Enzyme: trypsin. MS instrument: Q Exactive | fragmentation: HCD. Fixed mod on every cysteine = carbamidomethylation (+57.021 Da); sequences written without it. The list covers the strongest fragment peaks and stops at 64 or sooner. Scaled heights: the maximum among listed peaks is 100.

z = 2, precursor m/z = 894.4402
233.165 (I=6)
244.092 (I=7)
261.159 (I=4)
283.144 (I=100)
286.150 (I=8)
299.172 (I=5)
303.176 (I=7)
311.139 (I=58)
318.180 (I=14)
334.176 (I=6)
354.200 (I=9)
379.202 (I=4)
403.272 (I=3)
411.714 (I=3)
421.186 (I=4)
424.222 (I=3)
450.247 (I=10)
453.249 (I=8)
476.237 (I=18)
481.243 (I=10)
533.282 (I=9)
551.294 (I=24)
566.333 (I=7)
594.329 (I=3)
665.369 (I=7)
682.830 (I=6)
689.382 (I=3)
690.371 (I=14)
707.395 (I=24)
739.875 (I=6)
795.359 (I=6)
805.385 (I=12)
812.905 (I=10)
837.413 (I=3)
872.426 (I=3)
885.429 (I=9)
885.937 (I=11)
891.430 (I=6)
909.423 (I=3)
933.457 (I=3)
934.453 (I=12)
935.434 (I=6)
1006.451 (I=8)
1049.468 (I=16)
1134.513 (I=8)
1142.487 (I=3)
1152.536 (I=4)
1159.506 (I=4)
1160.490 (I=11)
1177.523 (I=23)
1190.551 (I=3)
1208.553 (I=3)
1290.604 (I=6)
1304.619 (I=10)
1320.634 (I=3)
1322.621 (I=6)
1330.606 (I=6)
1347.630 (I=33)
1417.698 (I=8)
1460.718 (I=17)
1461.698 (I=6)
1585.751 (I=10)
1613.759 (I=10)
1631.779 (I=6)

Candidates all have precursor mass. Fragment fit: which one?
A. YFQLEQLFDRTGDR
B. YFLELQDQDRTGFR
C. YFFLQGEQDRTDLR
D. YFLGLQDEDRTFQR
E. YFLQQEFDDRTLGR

It is D, YFLGLQDEDRTFQR. Tally of matched b and y ions: 3 for A, 8 for B, 4 for C, 13 for D and 5 for E.

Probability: 99%
Labelled peaks: 233.165 [int(FL-CO)], 244.092 [int(QD)], 261.159 [int(FL)], 283.144 [a2], 286.150 [y2-NH3], 299.172 [int(GLQ)], 303.176 [y2], 311.139 [b2], 318.180 [int(FLG)], 424.222 [b3], 450.247 [y3], 453.249 [a4], 476.237 [y7^2], 481.243 [b4], 533.282 [y4-H2O], 551.294 [y4], 566.333 [a5], 594.329 [b5], 682.830 [y11^2], 689.382 [y5-H2O], 690.371 [y5-NH3], 707.395 [y5], 812.905 [y13^2], 837.413 [b7], 885.429 [p-H2O^2], 885.937 [p-H2O^2 iso1], 933.457 [y7-H2O], 1049.468 [y8-NH3], 1177.523 [y9-NH3], 1290.604 [y10-NH3], 1347.630 [y11-NH3], 1460.718 [y12-NH3], 1613.759 [b13]